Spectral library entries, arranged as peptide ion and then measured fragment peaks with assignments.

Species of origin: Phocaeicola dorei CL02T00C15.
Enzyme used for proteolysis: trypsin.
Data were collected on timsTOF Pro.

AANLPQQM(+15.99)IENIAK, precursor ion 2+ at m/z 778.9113
257.12 [59] b(3)
325.19 [7] NLP internal
326.19 [9]
342.21 [58] a(4)
354.18 [14] PQQ internal
370.21 [39] b(4)
445.28 [9] y(4)
467.26 [7] b(5)
478.26 [7]
501.21 [11] PQQM(+15.99) internal
573.30 [8]
574.32 [8] y(5)
594.31 [100] y(10) 2+
614.32 [8]
634.31 [10]
642.34 [7] y(11)-NH3 2+
650.85 [26] y(11) 2+
651.35 [31] y(11) 2+ isotope
655.82 [9]
656.85 [10]
657.32 [7]
687.41 [11] y(6)
707.89 [7]
723.38 [13] b(7)
743.34 [9] PQQM(+15.99)IE internal
743.39 [7] y(13) 2+
745.35 [10]
760.89 [7]
770.40 [17] precursor-NH3 2+
770.89 [20]
772.40 [10]
781.35 [7]
834.44 [11] y(7)
892.47 [8]
954.48 [7]
962.49 [8] y(8)
970.46 [8]
992.52 [8]
1124.60 [7]
1187.61 [55] y(10)
How sure: very high

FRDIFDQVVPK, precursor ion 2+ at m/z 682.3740
226.16 [9] y(2)-H2O
244.17 [97] y(2)
343.23 [30] y(3)
397.69 [7] b(6) 2+
402.17 [8] b(3)-NH3
406.21 [8]
419.20 [11] b(3)
447.73 [6]
453.22 [15]
455.75 [7]
461.72 [31] b(7) 2+
488.74 [9]
497.27 [10]
504.29 [7] a(4)
511.26 [31] b(8) 2+
532.29 [14] b(4)
533.27 [7]
536.27 [6]
570.36 [33] y(5)
609.32 [7] b(10) 2+
633.35 [6]
648.35 [5]
661.86 [5]
664.85 [7]
674.36 [11]
679.36 [22] b(5)
680.33 [5]
680.35 [7]
680.39 [8]
685.38 [8] y(6)
794.38 [62] b(6)
922.44 [82] b(7)
993.51 [22] a(8)
994.53 [10]
1004.48 [5] b(8)-NH3
1021.51 [83] b(8)
1060.57 [6] y(9)
1078.57 [6]
1092.58 [30] a(9)
1120.58 [100] b(9)
How sure: very high

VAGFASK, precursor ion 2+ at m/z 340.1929
253.10 [30]
260.14 [28]
269.17 [16]
272.17 [18]
280.12 [19]
289.16 [19]
304.10 [20]
305.18 [29] y(3)
323.18 [35]
329.19 [71]
335.12 [26]
335.18 [18]
358.19 [14]
364.13 [15]
379.25 [32]
399.22 [24]
399.24 [11]
412.23 [14]
428.27 [14]
439.20 [13]
439.27 [18]
452.25 [12] y(4)
462.24 [23]
471.27 [22]
475.23 [21]
476.14 [14]
491.26 [27] y(5)-H2O
492.28 [13]
509.27 [60] y(5)
512.27 [13]
517.25 [16]
530.18 [15]
547.26 [25]
548.31 [14]
549.28 [13]
562.30 [40] y(6)-H2O
566.30 [16]
580.30 [100] y(6)
606.21 [18]
702.25 [13]
How sure: very high

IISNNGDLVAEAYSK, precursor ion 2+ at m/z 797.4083
227.18 [40] b(2)
234.14 [42] y(2)
314.20 [38] b(3)
397.21 [81] y(3)
398.22 [31]
468.25 [44] y(4)
488.18 [35]
542.29 [38] b(5)
561.27 [35]
561.79 [43]
583.28 [35]
597.29 [36] y(5)
597.33 [30]
601.28 [34]
619.80 [51]
624.33 [34]
662.33 [36]
668.33 [83] y(6)
675.34 [33]
676.33 [100]
684.33 [100] y(13) 2+
689.36 [34]
724.37 [27]
740.87 [58] y(14) 2+
765.41 [43]
767.39 [78] y(7)
770.38 [28]
780.37 [30]
780.42 [32]
781.38 [30]
787.88 [28]
788.41 [76] precursor-H2O 2+
789.37 [29]
789.40 [64]
789.84 [31]
799.88 [56]
799.89 [67]
992.51 [40]
999.58 [32]
1367.65 [29] y(13)
How sure: very high

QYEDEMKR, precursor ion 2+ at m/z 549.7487
246.12 [3]
247.11 [7]
264.13 [4] a(2)
275.10 [2] b(2)-NH3
275.12 [3]
292.13 [3] b(2)
303.21 [6] y(2)
371.69 [3]
395.18 [5] y(6)-H2O 2+
404.15 [5] b(3)-NH3
404.69 [4]
434.25 [14] y(3)
464.73 [6]
485.71 [2] y(7) 2+
486.22 [3]
486.25 [3]
515.25 [2]
518.19 [3] b(4)-H2O
519.18 [4] b(4)-NH3
528.26 [2]
532.23 [11]
540.74 [76] precursor-H2O 2+
541.24 [100] precursor-NH3 2+
541.79 [2]
542.73 [2]
563.30 [13] y(4)
568.30 [2]
568.31 [2]
631.32 [2]
647.23 [4] b(5)-H2O
648.21 [2] b(5)-NH3
661.31 [3] y(5)-NH3
678.33 [23] y(5)
744.36 [2]
789.36 [7] y(6)-H2O
790.35 [6] y(6)-NH3
807.37 [27] y(6)
906.37 [2] b(7)-H2O
970.42 [8] y(7)
972.42 [2]
How sure: very high